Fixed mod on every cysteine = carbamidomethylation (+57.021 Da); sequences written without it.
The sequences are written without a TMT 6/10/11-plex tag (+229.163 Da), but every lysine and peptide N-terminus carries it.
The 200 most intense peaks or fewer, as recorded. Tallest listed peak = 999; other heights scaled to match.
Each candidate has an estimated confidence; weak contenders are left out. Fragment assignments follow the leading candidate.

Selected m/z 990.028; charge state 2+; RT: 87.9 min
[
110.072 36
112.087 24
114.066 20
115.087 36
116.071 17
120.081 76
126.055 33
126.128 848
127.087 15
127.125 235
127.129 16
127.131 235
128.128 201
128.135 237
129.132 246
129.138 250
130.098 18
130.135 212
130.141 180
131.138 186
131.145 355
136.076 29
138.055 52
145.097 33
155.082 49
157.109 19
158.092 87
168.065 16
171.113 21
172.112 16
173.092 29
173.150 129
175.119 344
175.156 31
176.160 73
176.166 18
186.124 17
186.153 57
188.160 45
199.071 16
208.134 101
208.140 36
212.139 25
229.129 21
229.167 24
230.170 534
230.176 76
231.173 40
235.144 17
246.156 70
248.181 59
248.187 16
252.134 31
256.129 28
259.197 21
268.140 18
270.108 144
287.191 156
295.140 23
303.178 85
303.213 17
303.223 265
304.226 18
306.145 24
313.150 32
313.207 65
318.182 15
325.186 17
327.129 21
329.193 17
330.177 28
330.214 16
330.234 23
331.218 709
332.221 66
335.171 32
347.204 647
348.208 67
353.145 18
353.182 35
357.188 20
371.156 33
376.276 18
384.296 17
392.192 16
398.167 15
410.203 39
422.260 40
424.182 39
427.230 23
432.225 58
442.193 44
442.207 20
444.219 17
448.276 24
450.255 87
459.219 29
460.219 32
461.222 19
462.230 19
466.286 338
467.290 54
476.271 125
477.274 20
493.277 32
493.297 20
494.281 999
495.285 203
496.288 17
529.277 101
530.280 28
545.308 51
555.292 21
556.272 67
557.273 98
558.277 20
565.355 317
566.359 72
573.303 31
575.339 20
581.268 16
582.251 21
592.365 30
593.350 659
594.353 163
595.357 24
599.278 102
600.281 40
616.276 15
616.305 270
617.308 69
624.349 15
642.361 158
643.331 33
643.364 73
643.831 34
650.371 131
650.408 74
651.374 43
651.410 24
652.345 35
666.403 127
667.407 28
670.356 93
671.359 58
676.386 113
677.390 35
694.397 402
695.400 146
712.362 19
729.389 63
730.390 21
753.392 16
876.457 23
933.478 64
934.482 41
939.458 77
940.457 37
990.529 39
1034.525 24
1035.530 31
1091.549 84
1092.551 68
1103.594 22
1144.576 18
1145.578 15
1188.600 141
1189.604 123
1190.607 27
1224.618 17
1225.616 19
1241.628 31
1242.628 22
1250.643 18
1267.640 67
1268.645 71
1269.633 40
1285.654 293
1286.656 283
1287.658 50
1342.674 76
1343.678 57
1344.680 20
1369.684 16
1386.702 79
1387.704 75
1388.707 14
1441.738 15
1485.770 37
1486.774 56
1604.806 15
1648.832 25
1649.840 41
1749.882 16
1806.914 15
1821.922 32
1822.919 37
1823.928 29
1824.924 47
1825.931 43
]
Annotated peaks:
mz,ion
112.087,imm. R-NH3
120.081,imm. F
126.128,reporter
127.087,internal-PG-CO
127.125,reporter
127.129,reporter
127.131,reporter
128.128,reporter
128.135,reporter
129.132,reporter
129.138,reporter
130.135,reporter
130.141,reporter
131.138,reporter
131.145,reporter
136.076,imm. Y
145.097,internal-TA-CO
155.082,internal-PG
157.109,y1-H2O+
158.092,y1-NH3+
173.092,internal-TA
175.119,y1+
229.129,y2-NH3+
230.170,cleaved tag
231.173,cleaved tag isotope
246.156,y2+
252.134,internal-PPG
256.129,internal-PGT
270.108,internal-PGD
303.223,a1+
304.226,a1+ isotope
306.145,internal-TGF
313.150,internal-PGTG
318.182,internal-GFL
329.193,y3-H2O+
330.177,y3-NH3+
331.218,b1+
332.221,b1+ isotope
347.204,y3+
348.208,y3+ isotope
353.182,internal-TPPG
371.156,internal-PGDT
410.203,internal-PPGTG
442.193,internal-PGDTA
444.219,y4-H2O+
460.219,internal-PGTGF
461.222,internal-PGTGF isotope
462.230,y4+
466.286,a2+
467.290,a2+ isotope
476.271,b2-H2O+
477.274,b2-H2O+ isotope
494.281,b2+
495.285,b2+ isotope
496.288,b2+ 2nd isotope
557.273,internal-PPGTGF
558.277,internal-PPGTGF isotope
565.355,a3+
566.359,a3+ isotope
573.303,internal-PGTGFL
575.339,b3-H2O+
593.350,b3+
594.353,b3+ isotope
595.357,b3+ 2nd isotope
599.278,y6-NH3+
600.281,y6-NH3+ isotope
616.305,y6+
617.308,y6+ isotope
643.331,y13++
643.831,y13++ isotope
666.403,a4+
667.407,a4+ isotope
676.386,b4-H2O+
677.390,b4-H2O+ isotope
694.397,b4+
695.400,b4+ isotope
712.362,y7-NH3+
729.389,y7+
730.390,y7+ isotope
876.457,y8+
933.478,y9+
934.482,y9+ isotope
1034.525,y10+
1035.530,y10+ isotope
1091.549,y11+
1092.551,y11+ isotope
1103.594,b9+
1188.600,y12+
1189.604,y12+ isotope
1190.607,y12+ 2nd isotope
1267.640,y13-H2O+
1268.645,y13-H2O+ isotope
1285.654,y13+
1286.656,y13+ isotope
1287.658,y13+ 2nd isotope
1369.684,y14-NH3+
1386.702,y14+
1387.704,y14+ isotope
1388.707,y14+ 2nd isotope
1485.770,y15+
1486.774,y15+ isotope
1648.832,y16+
1649.840,y16+ isotope
Sequence: TYVTPPGTGFLPGDTAR
P(correct): 0.99
Modified residues: only the fixed ones
Chemical formula: C87[13C]4H140N21[15N]O27
Matched intensity: 78%
Organism: Homo sapiens
Residues the ladder does not order: P12-G13

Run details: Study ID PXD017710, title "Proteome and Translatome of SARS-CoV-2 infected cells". Species: Homo sapiens. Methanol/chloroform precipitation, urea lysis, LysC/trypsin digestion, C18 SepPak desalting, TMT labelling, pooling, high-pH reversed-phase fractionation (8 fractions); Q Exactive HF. Experimental condition: run type: fraction series; material: cells; fraction: 5. The proteins underwent trypsin digestion. Mass spectrometer Q Exactive HF, fragmentation HCD.